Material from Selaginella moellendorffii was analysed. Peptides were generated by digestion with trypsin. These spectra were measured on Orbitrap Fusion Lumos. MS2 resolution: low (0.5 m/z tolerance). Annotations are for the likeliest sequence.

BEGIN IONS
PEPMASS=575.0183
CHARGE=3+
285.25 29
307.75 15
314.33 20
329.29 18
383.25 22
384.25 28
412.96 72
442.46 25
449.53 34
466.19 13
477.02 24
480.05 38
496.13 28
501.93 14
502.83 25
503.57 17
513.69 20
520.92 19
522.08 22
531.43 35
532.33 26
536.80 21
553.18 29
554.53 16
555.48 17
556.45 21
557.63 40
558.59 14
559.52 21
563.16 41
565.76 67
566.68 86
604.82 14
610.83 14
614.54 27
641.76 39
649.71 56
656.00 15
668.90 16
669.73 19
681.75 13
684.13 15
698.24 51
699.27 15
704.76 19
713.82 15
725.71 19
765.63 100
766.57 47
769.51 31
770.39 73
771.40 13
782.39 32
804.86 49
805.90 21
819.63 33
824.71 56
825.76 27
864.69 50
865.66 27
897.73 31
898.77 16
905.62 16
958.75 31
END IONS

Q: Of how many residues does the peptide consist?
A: It has 16 residues.

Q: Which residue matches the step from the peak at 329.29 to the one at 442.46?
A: Taking the difference yields 113.17, in agreement with leucine or isoleucine (L/I), residue mass 113.08.

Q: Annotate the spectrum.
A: {"329.29": "y3 +GRP", "442.46": "y4 +L", "555.48": "y5 +L", "765.63": "y7 +PL", "649.71": "y12(2+)", "480.05": "b9(2+)", "641.76": "b12(2+) +PLL", "698.24": "b13(2+) +L", "804.86": "b15(2+) +GR", "536.80": "y10(2+) or b15(3+)", "770.39": "y14(2+) or b7-H2O", "766.57": "y7 iso1"}

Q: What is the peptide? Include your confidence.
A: LALQPQHGLPLLLGRP (0.99)

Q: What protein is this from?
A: Uncharacterized protein (SELMODRAFT_80290, D8QX29), residues 499 to 514.

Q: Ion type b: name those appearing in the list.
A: b9, b12, b13 and b15.

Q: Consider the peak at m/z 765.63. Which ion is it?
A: The signal at m/z 765.63 is annotated y7: the last 7 residues (PLLLGRP), charge 1+.

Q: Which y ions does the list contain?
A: y3, y4, y5, y7 and y12.